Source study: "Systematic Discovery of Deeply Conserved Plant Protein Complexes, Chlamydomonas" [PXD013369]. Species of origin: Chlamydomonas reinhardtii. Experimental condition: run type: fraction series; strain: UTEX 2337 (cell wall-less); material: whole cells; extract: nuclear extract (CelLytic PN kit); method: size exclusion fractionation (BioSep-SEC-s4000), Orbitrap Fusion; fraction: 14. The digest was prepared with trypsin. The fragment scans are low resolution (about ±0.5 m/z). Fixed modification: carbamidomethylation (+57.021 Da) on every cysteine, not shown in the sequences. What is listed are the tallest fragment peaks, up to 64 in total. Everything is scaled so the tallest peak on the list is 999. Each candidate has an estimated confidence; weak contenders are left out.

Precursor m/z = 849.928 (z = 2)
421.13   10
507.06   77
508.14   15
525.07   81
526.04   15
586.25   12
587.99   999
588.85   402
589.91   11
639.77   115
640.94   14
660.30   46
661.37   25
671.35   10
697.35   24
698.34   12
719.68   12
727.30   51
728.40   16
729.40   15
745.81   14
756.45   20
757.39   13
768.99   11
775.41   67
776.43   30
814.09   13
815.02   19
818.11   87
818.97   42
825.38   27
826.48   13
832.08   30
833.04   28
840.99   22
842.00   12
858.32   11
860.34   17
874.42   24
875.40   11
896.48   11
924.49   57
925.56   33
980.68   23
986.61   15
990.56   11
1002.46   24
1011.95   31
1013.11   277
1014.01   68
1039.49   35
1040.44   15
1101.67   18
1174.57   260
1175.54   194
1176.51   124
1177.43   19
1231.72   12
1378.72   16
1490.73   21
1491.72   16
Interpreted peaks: y(7)+ = 660.30 | y(7)+ isotope = 661.37 | b(6)+ = 697.35 | b(6)+ isotope = 698.34 | y(8)+ = 775.41 | y(8)+ isotope = 776.43 | b(7)+ = 825.38 | b(7)+ isotope = 826.48 | prec-H2O++ = 840.99 | y(9)+ = 874.42 | y(9)+ isotope = 875.40 | b(8)+ = 924.49 | b(8)+ isotope = 925.56 | y(10)+ = 1002.46 | b(9)+ = 1039.49 | b(9)+ isotope = 1040.44 | y(14)+ = 1490.73 | y(14)+ isotope = 1491.72
Putative peptide: AHLM[+15.9949]EVQVN[+0.9840]GGTVAQK - very likely, 85%
Modified residues: oxidation on M4 and deamidation on N9; Elemental formula: C71H119N21O25S; Calculated mass: 1697.8407 Da; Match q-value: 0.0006; Stretches of unproven order: A1-H2, L3-V6, G10-K16